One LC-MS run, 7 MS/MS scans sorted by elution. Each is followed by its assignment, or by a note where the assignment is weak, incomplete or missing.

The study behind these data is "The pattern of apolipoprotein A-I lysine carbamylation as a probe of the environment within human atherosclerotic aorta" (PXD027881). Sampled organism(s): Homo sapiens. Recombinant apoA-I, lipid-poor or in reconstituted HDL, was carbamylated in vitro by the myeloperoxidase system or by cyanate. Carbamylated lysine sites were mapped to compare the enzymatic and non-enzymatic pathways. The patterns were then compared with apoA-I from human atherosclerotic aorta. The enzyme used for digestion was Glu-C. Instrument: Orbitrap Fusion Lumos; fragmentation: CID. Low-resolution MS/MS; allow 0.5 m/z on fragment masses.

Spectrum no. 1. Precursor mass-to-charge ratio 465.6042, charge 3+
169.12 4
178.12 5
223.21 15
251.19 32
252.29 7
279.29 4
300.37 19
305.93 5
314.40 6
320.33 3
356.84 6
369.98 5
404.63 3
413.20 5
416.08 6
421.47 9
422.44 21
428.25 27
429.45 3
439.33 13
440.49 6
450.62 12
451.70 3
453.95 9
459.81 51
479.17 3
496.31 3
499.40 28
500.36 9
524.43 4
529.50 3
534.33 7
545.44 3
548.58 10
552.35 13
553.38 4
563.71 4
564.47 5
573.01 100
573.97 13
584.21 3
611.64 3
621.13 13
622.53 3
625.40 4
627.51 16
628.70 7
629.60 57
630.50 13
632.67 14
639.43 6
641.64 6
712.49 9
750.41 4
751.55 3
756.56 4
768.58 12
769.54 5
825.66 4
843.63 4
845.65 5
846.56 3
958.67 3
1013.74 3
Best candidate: HLSTLSEKAKPAL [99%]
Mods: none
Backbone bonds with an ion: 11 of 12
Order not fixed by the main ion series: P11-A12
Peak assignments: 300.37 -> y3, 428.25 -> y4, 499.40 -> y5, 627.51 -> y6, 314.40 -> y6 2+, 756.56 -> y7, 843.63 -> y8, 422.44 -> y8 2+, 529.50 -> y10 2+, 573.01 -> y11 2+, 629.60 -> y12 2+, 251.19 -> b2, 439.33 -> b4, 552.35 -> b5, 639.43 -> b6, 768.58 -> b7, 548.58 -> b10 2+, 632.67 -> b12 2+, 534.33 -> b5-H2O, 750.41 -> b7-H2O, 223.21 -> a2, 524.43 -> a5, 459.81 -> precursor-H2O 3+, 429.45 -> y4 isotope, 500.36 -> y5 isotope, 553.38 -> b5 isotope, 628.70 -> y6 isotope, 769.54 -> b7 isotope

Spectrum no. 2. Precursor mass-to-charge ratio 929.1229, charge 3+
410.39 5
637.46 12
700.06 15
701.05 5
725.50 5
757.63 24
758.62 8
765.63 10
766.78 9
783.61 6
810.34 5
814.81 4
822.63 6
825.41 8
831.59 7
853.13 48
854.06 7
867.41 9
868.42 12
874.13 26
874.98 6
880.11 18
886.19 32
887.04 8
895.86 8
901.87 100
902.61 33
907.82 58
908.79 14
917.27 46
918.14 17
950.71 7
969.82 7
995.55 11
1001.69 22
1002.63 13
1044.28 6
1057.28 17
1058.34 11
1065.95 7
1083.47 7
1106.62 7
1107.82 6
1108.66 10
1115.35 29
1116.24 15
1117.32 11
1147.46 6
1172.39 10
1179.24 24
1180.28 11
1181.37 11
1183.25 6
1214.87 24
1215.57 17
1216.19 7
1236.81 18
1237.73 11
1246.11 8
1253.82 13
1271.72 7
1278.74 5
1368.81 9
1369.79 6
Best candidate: EVKAKVQPYLDDFQKKWQEEM(ox)E as its M+1 isotope [95%]
Mods: oxidation on M21
Backbone bonds with an ion: 13 of 21
Order not fixed by the main ion series: V6-Q7, P8-L10, F13-Q14, W17-E20, M21-E22
Peak assignments: 867.41 -> y6, 995.55 -> y7, 700.06 -> y10 2+, 757.63 -> y11 2+, 814.81 -> y12 2+, 1001.69 -> y15 2+, 1115.35 -> y17 2+, 1179.24 -> y18 2+, 1214.87 -> y19 2+, 810.34 -> y19 3+, 1278.74 -> y20 2+, 853.13 -> y20 3+, 886.19 -> y21 3+, 783.61 -> b7, 1271.72 -> b11, 831.59 -> b14 2+, 895.86 -> b15 2+, 1246.11 -> b20 2+, 410.39 -> b4-H2O, 637.46 -> b6-H2O, 1368.81 -> b12-H2O, 822.63 -> b14-H2O 2+, 950.71 -> b16-H2O 2+, 1172.39 -> b19-H2O 2+, 1236.81 -> b20-H2O 2+, 1369.79 -> b12-H2O isotope

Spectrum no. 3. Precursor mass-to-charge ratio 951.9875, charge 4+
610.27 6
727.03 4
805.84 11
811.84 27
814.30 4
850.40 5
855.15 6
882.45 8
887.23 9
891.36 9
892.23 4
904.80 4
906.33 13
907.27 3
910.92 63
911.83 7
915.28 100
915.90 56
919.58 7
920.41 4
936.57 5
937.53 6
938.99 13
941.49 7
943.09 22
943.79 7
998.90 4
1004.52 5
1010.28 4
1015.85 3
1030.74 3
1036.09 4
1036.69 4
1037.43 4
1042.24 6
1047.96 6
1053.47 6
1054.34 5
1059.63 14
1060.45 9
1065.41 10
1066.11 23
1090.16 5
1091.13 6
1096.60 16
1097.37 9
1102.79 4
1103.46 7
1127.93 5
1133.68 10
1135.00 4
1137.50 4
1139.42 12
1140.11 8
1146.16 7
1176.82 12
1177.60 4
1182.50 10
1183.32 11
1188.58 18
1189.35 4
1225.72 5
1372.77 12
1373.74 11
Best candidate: LQEKLSPLGEEMRDRARAHVDALRTHLAPYSDE as its M+1 isotope [65%]
Peak assignments: 610.27 -> y5, 1188.58 -> y10, 1372.77 -> y12, 1373.74 -> y12 isotope

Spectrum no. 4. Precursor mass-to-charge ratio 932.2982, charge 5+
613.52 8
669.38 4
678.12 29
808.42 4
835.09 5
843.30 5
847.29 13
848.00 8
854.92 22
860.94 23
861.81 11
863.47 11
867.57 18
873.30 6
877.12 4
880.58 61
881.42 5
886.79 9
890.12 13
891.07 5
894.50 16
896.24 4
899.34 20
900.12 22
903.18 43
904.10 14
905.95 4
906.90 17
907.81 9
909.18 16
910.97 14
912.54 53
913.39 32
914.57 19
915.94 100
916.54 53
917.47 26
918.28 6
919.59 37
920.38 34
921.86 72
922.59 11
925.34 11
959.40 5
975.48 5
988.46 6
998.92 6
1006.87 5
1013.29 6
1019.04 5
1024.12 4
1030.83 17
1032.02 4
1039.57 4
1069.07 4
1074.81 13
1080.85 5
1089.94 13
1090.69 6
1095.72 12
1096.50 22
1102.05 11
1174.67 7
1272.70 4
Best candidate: KLSPLGEEM(ox)RDRARAHVDALRTHLAPYSDELRQRLAARLE as its M+1 isotope [50%]
Peak assignments: 613.52 -> y10 2+, 678.12 -> y11 2+, 909.18 -> y15 2+, 1272.70 -> b11, 1039.57 -> b18 2+, 1095.72 -> y9-NH3 or b29-H2O 3+

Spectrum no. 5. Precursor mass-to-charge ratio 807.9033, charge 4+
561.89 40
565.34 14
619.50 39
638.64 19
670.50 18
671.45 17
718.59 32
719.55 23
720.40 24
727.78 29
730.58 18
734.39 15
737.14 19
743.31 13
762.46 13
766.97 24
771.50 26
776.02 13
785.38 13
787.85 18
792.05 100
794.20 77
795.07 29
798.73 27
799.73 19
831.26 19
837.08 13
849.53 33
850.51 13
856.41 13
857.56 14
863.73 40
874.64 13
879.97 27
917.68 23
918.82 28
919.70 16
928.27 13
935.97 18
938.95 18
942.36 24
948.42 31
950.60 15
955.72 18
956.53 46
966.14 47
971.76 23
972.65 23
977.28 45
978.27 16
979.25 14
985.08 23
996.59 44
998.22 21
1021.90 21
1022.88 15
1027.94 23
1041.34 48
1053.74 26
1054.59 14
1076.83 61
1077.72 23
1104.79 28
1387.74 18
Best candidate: M(ox)SKDLEEVKAKVQPYLDDFQKKWQEE as its M+1 isotope [95%]
Mods: oxidation on M1
Backbone bonds with an ion: 10 of 25
Order not fixed by the main ion series: M1-E6, V12-Q13, P14-L16, F19-E26
Peak assignments: 561.89 -> y8 2+, 619.50 -> y9 2+, 863.73 -> y13 2+, 977.28 -> y15 2+, 1041.34 -> y16 2+, 1076.83 -> y17 2+, 794.20 -> y19 3+, 720.40 -> b6, 849.53 -> b7, 948.42 -> b8, 638.64 -> b11 2+, 938.95 -> b16 2+, 1053.74 -> b18 2+, 1027.94 -> y25 3+ or b25 3+, 850.51 -> b7 isotope

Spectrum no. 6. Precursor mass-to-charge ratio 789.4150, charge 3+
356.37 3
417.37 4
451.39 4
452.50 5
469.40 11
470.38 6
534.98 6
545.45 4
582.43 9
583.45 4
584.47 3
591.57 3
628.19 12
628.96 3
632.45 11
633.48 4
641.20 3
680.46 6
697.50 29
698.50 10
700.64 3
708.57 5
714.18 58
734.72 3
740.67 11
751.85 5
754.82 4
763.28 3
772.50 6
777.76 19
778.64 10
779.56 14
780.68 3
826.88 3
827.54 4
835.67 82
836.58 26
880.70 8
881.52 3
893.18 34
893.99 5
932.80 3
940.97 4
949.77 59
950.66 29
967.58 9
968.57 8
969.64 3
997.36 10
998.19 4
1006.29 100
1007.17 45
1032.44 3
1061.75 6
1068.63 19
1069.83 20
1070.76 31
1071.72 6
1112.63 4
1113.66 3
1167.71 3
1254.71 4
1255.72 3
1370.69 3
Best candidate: NLKLLDNWDSVTSTFSKLRE [99%]
Mods: none
Backbone bonds with an ion: 15 of 19
Order not fixed by the main ion series: N1-L2, N7-D9, L18-R19
Peak assignments: 417.37 -> y3, 545.45 -> y4, 632.45 -> y5, 779.56 -> y6, 880.70 -> y7, 967.58 -> y8, 1068.63 -> y9, 534.98 -> y9 2+, 1167.71 -> y10, 1254.71 -> y11, 628.19 -> y11 2+, 835.67 -> y14 2+, 893.18 -> y15 2+, 949.77 -> y16 2+, 1006.29 -> y17 2+, 714.18 -> y18 3+, 356.37 -> b3, 469.40 -> b4, 582.43 -> b5, 697.50 -> b6, 1112.63 -> b9, 700.64 -> b12 2+, 740.67 -> b19 3+, 451.39 -> b4-H2O, 680.46 -> b6-NH3, 583.45 -> b5 isotope, 633.48 -> y5 isotope, 698.50 -> b6 isotope, 780.68 -> y6 isotope, 881.52 -> y7 isotope, 1255.72 -> y11 isotope

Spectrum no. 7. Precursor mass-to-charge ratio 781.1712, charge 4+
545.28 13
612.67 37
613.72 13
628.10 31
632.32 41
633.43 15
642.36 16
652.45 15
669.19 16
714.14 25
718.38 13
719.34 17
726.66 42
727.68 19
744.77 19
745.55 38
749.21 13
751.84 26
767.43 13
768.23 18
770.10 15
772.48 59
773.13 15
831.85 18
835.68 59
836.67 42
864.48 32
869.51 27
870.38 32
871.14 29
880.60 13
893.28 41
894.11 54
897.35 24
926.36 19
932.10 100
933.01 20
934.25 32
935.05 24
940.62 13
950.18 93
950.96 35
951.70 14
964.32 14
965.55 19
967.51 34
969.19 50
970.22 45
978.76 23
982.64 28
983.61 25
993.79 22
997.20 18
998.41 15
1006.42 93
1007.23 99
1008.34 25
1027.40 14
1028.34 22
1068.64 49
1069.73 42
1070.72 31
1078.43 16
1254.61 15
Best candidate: GSALGKQLNLKLLDNWDSVTSTFSKLRE as its M+1 isotope [40%]; alternatively GSALGKQLNLKLLDN(deam)WDSVTSTFSKLRE [40%]
Deamidation and a 13C precursor both add about 1 Da.
Peak assignments under the best match: 545.28 -> y4, 632.32 -> y5, 880.60 -> y7, 967.51 -> y8, 1068.64 -> y9, 1254.61 -> y11, 835.68 -> y14 2+, 893.28 -> y15 2+, 1006.42 -> y17 2+, 642.36 -> b7, 869.51 -> b9, 982.64 -> b10, 612.67 -> b12 2+, 669.19 -> b13 2+, 726.66 -> b14 2+, 934.25 -> b17 2+, 1027.40 -> b19 2+, 965.55 -> b10-NH3, 633.43 -> y5 isotope, 1069.73 -> y9 isotope